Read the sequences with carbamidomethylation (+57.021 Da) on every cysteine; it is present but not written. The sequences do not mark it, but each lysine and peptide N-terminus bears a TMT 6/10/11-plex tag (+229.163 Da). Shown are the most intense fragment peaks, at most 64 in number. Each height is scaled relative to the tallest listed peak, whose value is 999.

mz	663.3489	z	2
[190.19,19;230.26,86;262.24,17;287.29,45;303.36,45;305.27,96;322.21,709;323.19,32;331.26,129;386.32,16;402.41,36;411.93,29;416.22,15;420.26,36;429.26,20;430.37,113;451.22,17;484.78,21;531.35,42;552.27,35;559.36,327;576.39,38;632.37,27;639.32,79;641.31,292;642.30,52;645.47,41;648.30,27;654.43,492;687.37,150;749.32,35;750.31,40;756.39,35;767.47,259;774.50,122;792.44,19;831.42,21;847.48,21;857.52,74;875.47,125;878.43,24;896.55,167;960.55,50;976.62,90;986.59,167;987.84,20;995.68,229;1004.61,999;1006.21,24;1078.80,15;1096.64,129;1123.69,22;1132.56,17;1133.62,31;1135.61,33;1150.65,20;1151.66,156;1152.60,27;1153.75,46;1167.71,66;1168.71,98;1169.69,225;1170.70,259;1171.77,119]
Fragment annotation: y2 +FR = 322.21 | y3 +E = 451.22 | y4 +T = 552.27 | y5 +S = 639.32 | y6 +Q = 767.47 | y7 +E = 896.55 | y8 +V = 995.68 | b1 +T = 331.26 | b2 +V = 430.37 | b3 +E = 559.36 | b4 +Q = 687.37 | b5 +S = 774.50 | b6 +T = 875.47 | b7 +E = 1004.61 | b8 +F = 1151.66 | y2-NH3 = 305.27 | y7-H2O = 878.43 | b5-H2O = 756.39 | b6-H2O = 857.52 | b7-H2O = 986.59 | b8-H2O = 1133.62 | a1 = 303.36 | a2 = 402.41 | a3 = 531.35 | a7 = 976.62 | a8 = 1123.69 | p-H2O(2+) = 654.43 | b8 13C = 1152.60
Shortlist:
1) TVEQSTEFR (near certain, 99%)
Intensity explained: 70%
Bond coverage: 8 of 8
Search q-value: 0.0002
Measured neutral mass: 1324.683 Da

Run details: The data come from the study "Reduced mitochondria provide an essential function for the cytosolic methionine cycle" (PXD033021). The sample comes from Paratrimastix pyriformis. Proteins were digested with trypsin. Note that the data were acquired on Orbitrap Fusion with CID fragmentation. The fragment scans are low resolution (about ±0.5 m/z).